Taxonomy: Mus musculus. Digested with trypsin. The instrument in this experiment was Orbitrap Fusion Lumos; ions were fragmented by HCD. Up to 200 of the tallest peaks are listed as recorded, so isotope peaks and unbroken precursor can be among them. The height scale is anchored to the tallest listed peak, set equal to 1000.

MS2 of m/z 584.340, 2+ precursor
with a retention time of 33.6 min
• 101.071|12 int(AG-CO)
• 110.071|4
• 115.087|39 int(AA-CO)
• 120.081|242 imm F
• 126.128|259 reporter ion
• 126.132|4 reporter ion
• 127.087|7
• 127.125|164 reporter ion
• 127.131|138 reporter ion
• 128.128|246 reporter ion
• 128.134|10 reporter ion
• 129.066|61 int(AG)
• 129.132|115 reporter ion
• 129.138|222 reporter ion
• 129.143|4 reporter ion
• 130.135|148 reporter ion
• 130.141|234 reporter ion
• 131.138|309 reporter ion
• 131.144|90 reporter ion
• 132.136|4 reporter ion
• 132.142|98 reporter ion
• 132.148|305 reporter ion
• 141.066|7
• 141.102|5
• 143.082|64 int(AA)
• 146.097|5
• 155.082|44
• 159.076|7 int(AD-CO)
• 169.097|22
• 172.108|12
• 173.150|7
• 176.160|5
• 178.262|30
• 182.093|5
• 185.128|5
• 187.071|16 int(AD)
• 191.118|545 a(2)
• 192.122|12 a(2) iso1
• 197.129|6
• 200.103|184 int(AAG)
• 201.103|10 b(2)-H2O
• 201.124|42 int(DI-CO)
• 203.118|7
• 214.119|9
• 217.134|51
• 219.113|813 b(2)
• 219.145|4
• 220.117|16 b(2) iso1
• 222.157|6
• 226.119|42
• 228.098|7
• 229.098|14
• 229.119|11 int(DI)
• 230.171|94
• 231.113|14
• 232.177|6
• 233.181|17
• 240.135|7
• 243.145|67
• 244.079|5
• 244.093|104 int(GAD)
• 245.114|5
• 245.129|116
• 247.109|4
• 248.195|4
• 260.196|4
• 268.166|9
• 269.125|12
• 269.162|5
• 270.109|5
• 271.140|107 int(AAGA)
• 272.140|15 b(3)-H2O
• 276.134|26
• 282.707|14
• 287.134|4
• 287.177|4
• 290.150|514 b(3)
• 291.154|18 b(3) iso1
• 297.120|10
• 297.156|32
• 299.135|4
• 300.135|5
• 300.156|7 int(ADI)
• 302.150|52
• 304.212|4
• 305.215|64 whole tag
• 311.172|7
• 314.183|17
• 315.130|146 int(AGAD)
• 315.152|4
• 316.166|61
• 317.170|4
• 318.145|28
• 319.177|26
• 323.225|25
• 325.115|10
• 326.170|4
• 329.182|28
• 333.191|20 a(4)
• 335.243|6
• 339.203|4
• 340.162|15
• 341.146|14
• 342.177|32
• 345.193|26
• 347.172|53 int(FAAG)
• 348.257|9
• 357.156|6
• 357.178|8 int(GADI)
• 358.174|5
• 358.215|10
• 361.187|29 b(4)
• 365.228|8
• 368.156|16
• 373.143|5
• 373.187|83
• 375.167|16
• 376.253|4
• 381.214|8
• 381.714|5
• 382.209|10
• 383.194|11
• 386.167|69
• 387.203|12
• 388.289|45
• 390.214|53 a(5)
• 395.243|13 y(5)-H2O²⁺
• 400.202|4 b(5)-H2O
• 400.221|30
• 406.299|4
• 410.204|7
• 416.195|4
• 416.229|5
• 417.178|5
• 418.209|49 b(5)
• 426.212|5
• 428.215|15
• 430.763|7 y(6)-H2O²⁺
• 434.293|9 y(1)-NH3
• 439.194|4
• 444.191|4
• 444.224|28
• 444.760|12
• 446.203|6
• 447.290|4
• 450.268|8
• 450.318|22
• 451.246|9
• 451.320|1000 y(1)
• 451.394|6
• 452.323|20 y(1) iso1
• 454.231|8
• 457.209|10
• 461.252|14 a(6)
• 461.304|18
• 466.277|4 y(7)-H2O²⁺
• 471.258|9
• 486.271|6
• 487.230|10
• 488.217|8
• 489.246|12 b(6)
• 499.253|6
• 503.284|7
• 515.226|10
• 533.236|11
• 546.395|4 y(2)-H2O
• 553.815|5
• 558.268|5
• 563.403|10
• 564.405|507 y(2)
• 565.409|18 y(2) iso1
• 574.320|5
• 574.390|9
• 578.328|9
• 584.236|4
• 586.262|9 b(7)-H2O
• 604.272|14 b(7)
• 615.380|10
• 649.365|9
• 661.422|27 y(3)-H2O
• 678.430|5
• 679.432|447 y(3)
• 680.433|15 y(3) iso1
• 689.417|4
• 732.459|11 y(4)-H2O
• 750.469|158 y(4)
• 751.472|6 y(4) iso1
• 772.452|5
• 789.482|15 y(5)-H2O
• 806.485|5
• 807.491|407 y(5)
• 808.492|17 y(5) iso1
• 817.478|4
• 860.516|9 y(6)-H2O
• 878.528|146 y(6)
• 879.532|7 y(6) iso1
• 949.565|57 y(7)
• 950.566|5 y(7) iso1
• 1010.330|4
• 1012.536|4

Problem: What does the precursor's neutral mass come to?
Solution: Mass (neutral) 1166.665 Da, computed as (m/z − 1.00728) × 2.

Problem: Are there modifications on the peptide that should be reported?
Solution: Yes. The peptide carries the following: a TMTpro tag on K9.

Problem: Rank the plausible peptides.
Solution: AFAAGADIK(+304.21) (prob. 99%)